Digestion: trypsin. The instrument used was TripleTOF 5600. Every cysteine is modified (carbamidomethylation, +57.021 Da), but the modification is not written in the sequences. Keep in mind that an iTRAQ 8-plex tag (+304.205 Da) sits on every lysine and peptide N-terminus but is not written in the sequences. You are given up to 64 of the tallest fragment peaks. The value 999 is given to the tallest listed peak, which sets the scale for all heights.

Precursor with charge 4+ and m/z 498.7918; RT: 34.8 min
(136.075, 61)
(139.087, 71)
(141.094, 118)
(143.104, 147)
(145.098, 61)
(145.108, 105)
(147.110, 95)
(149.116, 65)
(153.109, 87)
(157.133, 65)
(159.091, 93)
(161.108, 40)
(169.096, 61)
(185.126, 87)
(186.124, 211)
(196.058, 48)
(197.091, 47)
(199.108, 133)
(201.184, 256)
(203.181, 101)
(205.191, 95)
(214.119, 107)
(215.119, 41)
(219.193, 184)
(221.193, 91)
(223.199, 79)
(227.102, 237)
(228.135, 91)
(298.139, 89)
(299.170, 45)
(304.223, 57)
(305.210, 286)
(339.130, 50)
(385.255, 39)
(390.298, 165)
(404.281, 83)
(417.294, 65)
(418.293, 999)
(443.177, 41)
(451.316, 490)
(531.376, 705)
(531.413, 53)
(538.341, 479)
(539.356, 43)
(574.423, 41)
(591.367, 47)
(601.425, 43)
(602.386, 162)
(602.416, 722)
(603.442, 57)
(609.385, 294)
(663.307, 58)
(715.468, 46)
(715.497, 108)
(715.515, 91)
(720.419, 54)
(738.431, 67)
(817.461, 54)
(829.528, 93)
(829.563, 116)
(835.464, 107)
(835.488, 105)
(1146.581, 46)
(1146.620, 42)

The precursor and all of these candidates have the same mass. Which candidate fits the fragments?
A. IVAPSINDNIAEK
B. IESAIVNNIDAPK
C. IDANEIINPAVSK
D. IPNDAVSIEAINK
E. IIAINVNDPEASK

Candidate E. Matching b and y ions: 2 for A, 2 for B, 3 for C, 2 for D and 10 for E.

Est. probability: 99%
Marked peaks: 157.133 int. IA-CO, 185.126 int. IA, 186.124 int. NV-CO, 199.108 int. PE-CO, 214.119 int. NV, 227.102 int. PE, 228.135 int. IN, 298.139 int. PEA, 299.170 int. AIN, 305.210 intact tag, 390.298 a(1), 418.293 b(1), 451.316 y(1), 531.376 b(2), 538.341 y(2), 574.423 a(3), 591.367 y(3)-H2O, 602.416 b(3), 609.385 y(3), 715.497 b(4), 720.419 y(4)-H2O, 738.431 y(4), 817.461 y(5)-H2O, 829.528 b(5), 835.488 y(5), 1146.581 y(8)-NH3